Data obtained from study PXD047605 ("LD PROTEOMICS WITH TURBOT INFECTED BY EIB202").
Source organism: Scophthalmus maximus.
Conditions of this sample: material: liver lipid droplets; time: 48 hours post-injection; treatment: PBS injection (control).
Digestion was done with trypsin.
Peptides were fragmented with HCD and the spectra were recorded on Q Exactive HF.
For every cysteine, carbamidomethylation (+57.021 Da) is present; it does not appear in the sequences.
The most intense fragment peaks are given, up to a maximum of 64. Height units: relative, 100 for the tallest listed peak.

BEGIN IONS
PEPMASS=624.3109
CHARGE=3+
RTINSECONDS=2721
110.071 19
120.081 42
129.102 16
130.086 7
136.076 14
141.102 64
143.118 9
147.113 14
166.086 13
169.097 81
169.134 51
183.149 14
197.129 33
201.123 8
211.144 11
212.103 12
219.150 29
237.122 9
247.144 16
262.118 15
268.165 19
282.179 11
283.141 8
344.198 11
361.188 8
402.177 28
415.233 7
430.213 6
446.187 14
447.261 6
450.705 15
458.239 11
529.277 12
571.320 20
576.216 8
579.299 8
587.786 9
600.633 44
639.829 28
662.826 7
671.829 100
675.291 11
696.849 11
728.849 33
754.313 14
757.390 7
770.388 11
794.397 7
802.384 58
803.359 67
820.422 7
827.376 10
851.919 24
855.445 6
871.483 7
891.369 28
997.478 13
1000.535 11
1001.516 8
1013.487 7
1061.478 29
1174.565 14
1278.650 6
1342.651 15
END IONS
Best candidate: APVFNPALGIHEAEM(ox)MK
Estimated probability: 55%
Competing matches: APVFNPALGIHEAEMM(ox)K (40%)
Marked peaks, assuming the first: y(12) 2+ at 671.829 | b(2) at 169.097 | a(2) at 141.102 | y(14) 2+ at 802.384 | int. PV-CO at 169.134 | y(16) 3+ at 600.633 | F immonium at 120.081 | y(13) 2+ at 728.849 | int. PV at 197.129 | y(9) at 1061.478 | int. VF-CO at 219.150 | y(12)-CH4SO 2+ at 639.829 | y(7) at 891.369 | y(15) 2+ at 851.919 | H immonium at 110.071 | b(3) at 268.165 | y(1)-H2O at 129.102 | int. VF at 247.144 | int. FN at 262.118 | y(12) at 1342.651 | y(1) at 147.113 | y(10) at 1174.565 | y(6) at 754.313 | y(7) 2+ at 446.187 | y(9)-CH4SO at 997.478 | b(5) at 529.277 | int. NP at 212.103 | int. PAL at 282.179 | y(14)-CH4SO 2+ at 770.388 | y(13)-CH4SO 2+ at 696.849 | int. PVFN at 458.239 | int. PVF at 344.198 | y(7)-CH4SO at 827.376 | y(10) 2+ at 587.786 | int. NPA at 283.141 | y(3)-CH4SO at 361.188 | y(12)-H2O 2+ at 662.826 | y(1)-NH3 at 130.086 | b(4) at 415.233 | y(12)-CH4SO at 1278.650